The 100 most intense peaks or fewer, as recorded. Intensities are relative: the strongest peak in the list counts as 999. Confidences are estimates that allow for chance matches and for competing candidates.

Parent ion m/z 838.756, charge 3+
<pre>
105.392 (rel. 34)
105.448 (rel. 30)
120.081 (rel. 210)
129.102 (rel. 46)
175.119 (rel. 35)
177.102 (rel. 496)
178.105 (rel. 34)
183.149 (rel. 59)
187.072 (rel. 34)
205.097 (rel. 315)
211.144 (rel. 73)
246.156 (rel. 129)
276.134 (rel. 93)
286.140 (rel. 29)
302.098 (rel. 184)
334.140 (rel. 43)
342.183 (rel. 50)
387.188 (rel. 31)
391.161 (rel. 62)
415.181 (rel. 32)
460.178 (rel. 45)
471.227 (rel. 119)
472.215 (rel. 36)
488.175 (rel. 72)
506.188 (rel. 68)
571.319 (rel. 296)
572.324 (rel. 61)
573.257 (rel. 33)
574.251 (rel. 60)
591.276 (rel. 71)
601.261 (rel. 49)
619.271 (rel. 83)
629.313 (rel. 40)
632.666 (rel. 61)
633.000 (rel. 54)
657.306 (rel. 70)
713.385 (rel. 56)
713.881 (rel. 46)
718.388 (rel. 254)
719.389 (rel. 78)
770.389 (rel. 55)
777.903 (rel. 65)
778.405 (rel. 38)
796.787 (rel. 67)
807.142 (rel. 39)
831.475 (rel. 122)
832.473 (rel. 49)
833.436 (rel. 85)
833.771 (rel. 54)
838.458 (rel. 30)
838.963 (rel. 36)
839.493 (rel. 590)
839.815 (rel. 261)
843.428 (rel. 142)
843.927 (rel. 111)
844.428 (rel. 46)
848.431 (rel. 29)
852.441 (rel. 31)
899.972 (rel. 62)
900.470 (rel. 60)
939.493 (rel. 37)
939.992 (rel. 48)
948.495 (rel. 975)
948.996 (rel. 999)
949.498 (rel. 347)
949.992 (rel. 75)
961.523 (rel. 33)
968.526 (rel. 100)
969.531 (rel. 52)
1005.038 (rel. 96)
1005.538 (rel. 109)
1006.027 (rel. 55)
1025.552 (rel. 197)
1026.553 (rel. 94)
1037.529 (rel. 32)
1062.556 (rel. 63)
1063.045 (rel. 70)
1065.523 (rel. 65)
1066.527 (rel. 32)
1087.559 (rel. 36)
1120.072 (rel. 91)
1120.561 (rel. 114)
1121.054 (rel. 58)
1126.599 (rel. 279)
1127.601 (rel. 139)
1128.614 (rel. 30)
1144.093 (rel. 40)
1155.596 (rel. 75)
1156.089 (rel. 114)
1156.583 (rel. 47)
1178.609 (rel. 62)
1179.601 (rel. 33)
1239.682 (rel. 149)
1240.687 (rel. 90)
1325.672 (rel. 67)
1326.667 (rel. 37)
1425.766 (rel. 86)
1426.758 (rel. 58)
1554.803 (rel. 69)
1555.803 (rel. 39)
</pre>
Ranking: {"GFADDLPLMEWLTGHIFPVEAR": "99%"}
Elemental formula: C117H172N28O32S
Monoisotopic mass: 2513.2413 Da
Share of listed intensity explained: 75%
Bonds covered: 18 of 21
Neutral mass: 2513.246 Da
Order not fixed by the main ion series: G1-F2, P18-E20
Interpreted peaks: y16^2 M+1 (949.00); y16^2 (948.50); a2 (177.10); y16^2 M+2 (949.50); b2 (205.10); y5 (571.32); y10 (1126.60); y6 (718.39); F immonium (120.08); y9 (1025.55); int. ADD (302.10); y11 (1239.68); y14^2 (843.43); y10 M+1 (1127.60); y2 (246.16); y7 (831.48); int. PLME (471.23); y14^2 M+1 (843.93); y17^2 M+1 (1005.54); y8 (968.53); y17^2 (1005.04); y9 M+1 (1026.55); b3 (276.13); y19^2 (1120.07); y11 M+1 (1240.69); y12 (1425.77); b6 (619.27); y6 M+1 (719.39); y16^2 M+3 (949.99); int. LP (211.14); b5-18 (488.18); a6 (591.28); int. PLMEW (657.31); y13 (1554.80); b5 (506.19); y13^2 (777.90); y18^2 (1062.56); y15^2 (899.97); b4 (391.16); y5 M+1 (572.32); y15^2 M+1 (900.47); int. LP-28 (183.15); y12 M+1 (1426.76); y12^2 (713.39); int. PLMEWL (770.39); y8 M+1 (969.53); int. PLM (342.18); b6-18 (601.26); y7 M+1 (832.47); y16-18^2 M+1 (939.99); y12^2 M+1 (713.88); y14^2 M+2 (844.43); int. FAD (334.14); y13 M+1 (1555.80); y13^2 M+1 (778.41); y16-18^2 (939.49); y1 (175.12); int. AD (187.07); a2 M+1 (178.11); int. ADDL (415.18); y10 M+2 (1128.61)

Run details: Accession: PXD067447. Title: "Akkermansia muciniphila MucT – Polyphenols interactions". The specimen is from Akkermansia muciniphila ATCC BAA-835. Sample conditions: strain: MucT (ATCC BAA-835); material: cells; medium: basal medium; treatment: vehicle control; time: 12 h. Protein cleavage by trypsin. Acquisition details: instrument Orbitrap Exploris 480, fragmentation HCD.